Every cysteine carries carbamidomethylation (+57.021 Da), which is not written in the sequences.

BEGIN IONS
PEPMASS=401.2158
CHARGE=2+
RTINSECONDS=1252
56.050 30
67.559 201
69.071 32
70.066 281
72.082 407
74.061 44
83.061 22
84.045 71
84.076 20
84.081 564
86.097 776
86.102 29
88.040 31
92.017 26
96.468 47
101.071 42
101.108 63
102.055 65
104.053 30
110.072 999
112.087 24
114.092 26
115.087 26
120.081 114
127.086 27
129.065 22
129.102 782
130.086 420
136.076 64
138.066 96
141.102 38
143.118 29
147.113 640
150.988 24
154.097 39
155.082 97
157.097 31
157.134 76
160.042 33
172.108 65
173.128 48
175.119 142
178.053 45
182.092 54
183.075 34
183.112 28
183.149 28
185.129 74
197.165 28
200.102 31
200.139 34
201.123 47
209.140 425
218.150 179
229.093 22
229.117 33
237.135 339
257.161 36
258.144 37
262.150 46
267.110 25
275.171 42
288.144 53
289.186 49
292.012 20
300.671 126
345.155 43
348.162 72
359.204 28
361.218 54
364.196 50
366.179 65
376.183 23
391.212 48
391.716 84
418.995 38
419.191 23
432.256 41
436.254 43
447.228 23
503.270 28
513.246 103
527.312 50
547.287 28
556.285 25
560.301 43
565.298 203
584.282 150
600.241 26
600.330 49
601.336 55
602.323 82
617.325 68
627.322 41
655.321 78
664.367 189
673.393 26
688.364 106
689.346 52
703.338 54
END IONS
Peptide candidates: {"HVEFAAK": "99%"}
Modified residues: none; Chemical formula: C37H56N10O10; Monoisotopic mass: 800.4181 Da; Mass error: -1.3 ppm; Intensity explained: 58%; Backbone bonds with an ion: 6 of 6; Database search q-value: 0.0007; Measured neutral mass: 800.417 Da; Order not shown by the fragments: none
Marked peaks: Imm-V = 72.08; Imm-E-H2O = 84.05; Imm-K-NH3 = 84.08; Imm-K = 101.11; Imm-E = 102.06; Imm-H = 110.07; Imm-F = 120.08; y1-H2O = 129.10; y1-NH3 = 130.09; y1 = 147.11; y2-H2O = 200.14; y2-NH3 = 201.12; a2 = 209.14; y2 = 218.15; int. VE = 229.12; b2 = 237.14; y3 = 289.19; b3 = 366.18; int. EFAA = 419.19; y4 = 436.25; b4 = 513.25; y5-H2O = 547.29; a5 = 556.29; y5 = 565.30; b5 = 584.28; a6 = 627.32; b6 = 655.32; y6 = 664.37

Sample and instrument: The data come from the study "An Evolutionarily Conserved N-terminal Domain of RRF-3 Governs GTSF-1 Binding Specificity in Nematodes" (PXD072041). The study covers Caenorhabditis briggsae and Pristionchus pacificus. Recorded for this sample: material: whole animals (gravid adults); genotype: wild type; treatment: IgG control (rabbit IgG); time: adult; extract: immunoprecipitation. Enzymatic digestion was performed using trypsin. MS/MS on Q Exactive Plus, fragmentation by HCD.